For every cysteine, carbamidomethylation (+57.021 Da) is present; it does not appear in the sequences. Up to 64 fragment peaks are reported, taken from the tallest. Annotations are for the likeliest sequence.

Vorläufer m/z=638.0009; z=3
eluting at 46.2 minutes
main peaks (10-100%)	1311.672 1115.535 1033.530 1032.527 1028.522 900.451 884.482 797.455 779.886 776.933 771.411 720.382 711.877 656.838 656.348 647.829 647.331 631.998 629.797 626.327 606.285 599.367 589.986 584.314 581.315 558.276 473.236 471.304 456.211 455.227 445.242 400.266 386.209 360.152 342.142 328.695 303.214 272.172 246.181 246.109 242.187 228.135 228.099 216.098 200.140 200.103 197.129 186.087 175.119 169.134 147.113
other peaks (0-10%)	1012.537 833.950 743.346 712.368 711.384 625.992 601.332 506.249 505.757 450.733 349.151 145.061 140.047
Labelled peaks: {"272.172": "y2", "771.411": "y7", "328.695": "y6^2", "471.304": "y4", "720.382": "y13^2", "900.451": "y8", "473.236": "b5", "631.998": "prec-H2O^3", "216.098": "internal TN", "797.455": "b8", "400.266": "y3", "558.276": "y10^2", "1115.535": "y10", "169.134": "internal PV-CO", "386.209": "y7^2", "647.829": "y12-NH3^2", "584.314": "b6-NH3", "175.119": "y1", "647.331": "y12-H2O^2", "1028.522": "y9", "589.986": "y16^3", "342.142": "b4-H2O", "246.109": "b3", "1311.672": "y12", "776.933": "y14^2", "884.482": "b9", "456.211": "b5-NH3", "242.187": "internal LK", "599.367": "y5", "200.103": "internal QA", "445.242": "a5", "711.877": "y13-NH3^2", "455.227": "b5-H2O", "197.129": "internal PV", "186.087": "internal GQ", "200.140": "internal AK", "360.152": "b4", "228.135": "internal NL", "228.099": "b3-H2O", "145.061": "b2", "601.332": "b6", "711.384": "y13-H2O^2", "833.950": "y15^2", "505.757": "y9-H2O^2", "450.733": "y8^2", "506.249": "y9-NH3^2", "1012.537": "b10"}
What it could be:
  SGTNLKPVSQEDGQAKPR 99%
Molecular formula: C79H134N26O29
Monoisotopic mass: 1910.9810 Da
Matched intensity: 75%
Protein: Wiskott-Aldrich syndrome protein (NEMVEDRAFT_v1g241376, A7RXK9)
Position in protein: 472-489
Precursor neutral mass: 1910.981 Da
Residues whose order the peaks leave open: S1-G2, P7-V8

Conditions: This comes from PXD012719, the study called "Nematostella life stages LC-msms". Sample from Nematostella vectensis. The sample was digested using trypsin. Acquisition: HCD on Q Exactive.